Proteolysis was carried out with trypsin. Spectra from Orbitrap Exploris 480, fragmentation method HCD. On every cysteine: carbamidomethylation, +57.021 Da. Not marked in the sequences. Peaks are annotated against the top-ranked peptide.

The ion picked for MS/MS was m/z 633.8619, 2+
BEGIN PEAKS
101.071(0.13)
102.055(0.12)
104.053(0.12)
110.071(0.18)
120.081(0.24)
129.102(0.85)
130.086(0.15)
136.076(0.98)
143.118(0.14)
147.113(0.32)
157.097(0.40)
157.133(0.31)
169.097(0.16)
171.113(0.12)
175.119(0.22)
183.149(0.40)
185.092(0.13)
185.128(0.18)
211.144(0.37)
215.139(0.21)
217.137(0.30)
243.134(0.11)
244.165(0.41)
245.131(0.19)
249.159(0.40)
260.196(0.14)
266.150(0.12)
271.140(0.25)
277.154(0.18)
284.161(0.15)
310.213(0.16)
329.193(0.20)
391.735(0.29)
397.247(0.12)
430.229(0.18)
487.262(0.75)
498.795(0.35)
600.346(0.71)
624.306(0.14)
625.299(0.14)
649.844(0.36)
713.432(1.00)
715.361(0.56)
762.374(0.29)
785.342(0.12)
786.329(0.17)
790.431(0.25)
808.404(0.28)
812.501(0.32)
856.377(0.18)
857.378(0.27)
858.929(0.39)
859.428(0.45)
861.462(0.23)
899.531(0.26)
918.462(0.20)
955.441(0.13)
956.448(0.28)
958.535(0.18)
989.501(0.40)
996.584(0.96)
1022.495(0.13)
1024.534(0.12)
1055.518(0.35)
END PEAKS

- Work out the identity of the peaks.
  175.12 (y1 +R); 329.19 (y3 +PG); 487.26 (y5 +GT); 600.35 (y6 +I); 713.43 (y7 +I); 812.50 (y8 +V); 899.53 (y9 +S); 996.58 (y10 +P); 498.80 (y10++); 157.10 (b2 +GV); 271.14 (b3 +N); 129.10 (a2); 266.15 (internal PSV-H2O); 284.16 (internal PSV); 397.25 (internal PSVI)

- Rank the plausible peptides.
  GVNPSVIIGTPGR
Assignment confidence: 99%

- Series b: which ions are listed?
  b2 and b3.